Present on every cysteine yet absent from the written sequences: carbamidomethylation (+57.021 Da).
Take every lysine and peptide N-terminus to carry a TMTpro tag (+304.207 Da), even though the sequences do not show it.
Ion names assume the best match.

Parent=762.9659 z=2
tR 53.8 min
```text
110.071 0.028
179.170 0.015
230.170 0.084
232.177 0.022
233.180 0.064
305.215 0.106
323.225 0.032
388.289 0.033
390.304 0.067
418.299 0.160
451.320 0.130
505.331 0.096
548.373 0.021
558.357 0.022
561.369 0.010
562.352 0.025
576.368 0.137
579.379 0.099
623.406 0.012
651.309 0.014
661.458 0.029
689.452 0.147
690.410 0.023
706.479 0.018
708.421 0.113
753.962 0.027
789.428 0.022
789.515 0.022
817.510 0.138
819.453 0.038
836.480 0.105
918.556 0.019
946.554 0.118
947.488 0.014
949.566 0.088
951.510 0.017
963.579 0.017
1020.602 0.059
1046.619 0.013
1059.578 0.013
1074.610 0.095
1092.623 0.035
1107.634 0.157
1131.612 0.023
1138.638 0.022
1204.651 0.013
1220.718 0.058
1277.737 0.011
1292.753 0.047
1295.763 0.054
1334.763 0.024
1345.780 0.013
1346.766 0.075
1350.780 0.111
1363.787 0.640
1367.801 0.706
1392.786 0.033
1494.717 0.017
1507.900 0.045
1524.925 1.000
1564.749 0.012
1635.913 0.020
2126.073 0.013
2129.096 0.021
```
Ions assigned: 305.215 (whole tag), 390.304 (a1), 418.299 (b1), 451.320 (y1), 505.331 (b2), 548.373 (a3), 558.357 (b3-H2O), 561.369 (y2-H2O), 562.352 (y2-NH3), 576.368 (b3), 579.379 (y2), 661.458 (a4), 689.452 (b4), 690.410 (y3-H2O), 708.421 (y3), 753.962 (precursor-H2O++), 789.515 (a5), 817.510 (b5), 819.453 (y4-NH3), 836.480 (y4), 918.556 (a6), 946.554 (b6), 949.566 (y5), 1020.602 (y6), 1046.619 (a7), 1074.610 (b7), 1107.634 (y7), 1524.925 (precursor)
Likeliest peptide: LSALQEQK (99%)
Calculated monoisotopic mass: 1523.9168 Da
Precursor error: +0.3 ppm
Share of listed intensity explained: 56%
Bond coverage: 7 of 7
Measured neutral mass: 1523.917 Da
Order not shown by the fragments: none

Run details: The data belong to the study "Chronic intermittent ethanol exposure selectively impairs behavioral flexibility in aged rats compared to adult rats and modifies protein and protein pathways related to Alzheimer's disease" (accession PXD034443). Taxon: Rattus norvegicus. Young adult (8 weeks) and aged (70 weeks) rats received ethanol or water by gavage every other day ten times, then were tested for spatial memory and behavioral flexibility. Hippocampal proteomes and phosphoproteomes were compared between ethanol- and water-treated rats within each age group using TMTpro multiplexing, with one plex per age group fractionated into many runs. Experimental condition: material: hippocampus; time: aged (70 weeks old at start); tmt mix: ethanol gavage and water gavage rats; fraction: 9. enzyme=trypsin. What were the spectra measured on? Q Exactive HF.